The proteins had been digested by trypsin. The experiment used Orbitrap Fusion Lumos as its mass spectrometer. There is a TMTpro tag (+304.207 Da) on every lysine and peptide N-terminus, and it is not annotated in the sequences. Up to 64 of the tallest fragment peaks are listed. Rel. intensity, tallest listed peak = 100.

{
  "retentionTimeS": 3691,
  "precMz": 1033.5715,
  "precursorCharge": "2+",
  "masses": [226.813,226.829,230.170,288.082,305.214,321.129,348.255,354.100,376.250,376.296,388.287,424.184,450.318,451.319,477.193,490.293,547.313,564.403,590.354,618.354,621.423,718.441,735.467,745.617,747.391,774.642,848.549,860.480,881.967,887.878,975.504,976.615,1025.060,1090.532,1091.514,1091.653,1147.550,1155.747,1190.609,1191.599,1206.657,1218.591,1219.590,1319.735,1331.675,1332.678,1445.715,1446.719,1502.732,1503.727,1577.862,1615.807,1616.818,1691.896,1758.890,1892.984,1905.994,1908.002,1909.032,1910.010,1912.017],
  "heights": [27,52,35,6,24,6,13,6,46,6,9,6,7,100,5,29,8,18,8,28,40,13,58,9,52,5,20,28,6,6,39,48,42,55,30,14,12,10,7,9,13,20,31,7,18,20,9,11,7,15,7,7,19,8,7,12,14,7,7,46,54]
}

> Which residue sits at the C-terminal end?
K, that is, lysine.

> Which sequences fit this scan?
ANGAEIDDGAINGIK - 99%

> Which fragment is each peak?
[(288.082, "int. DDG"), (305.214, "cleaved tag"), (348.255, "a1"), (376.250, "b1"), (451.319, "y1"), (490.293, "b2"), (547.313, "b3"), (564.403, "y2"), (590.354, "a4"), (618.354, "b4"), (621.423, "y3"), (718.441, "y4-NH3"), (735.467, "y4"), (747.391, "b5"), (848.549, "y5"), (860.480, "b6"), (975.504, "b7"), (976.615, "y7"), (1025.060, "prec-NH3 2+"), (1090.532, "b8"), (1147.550, "b9"), (1206.657, "y9"), (1218.591, "b10"), (1319.735, "y10"), (1331.675, "b11"), (1332.678, "b11 isotope"), (1445.715, "b12"), (1446.719, "b12 isotope"), (1502.732, "b13"), (1615.807, "b14")]

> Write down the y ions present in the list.
y1, y2, y3, y4, y5, y7, y9 and y10.

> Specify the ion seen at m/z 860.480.
m/z 860.480: b6, the first 6 residues (ANGAEI), charge 1+.

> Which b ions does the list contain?
b1, b2, b3, b4, b5, b6, b7, b8, b9, b10, b11, b12, b13 and b14.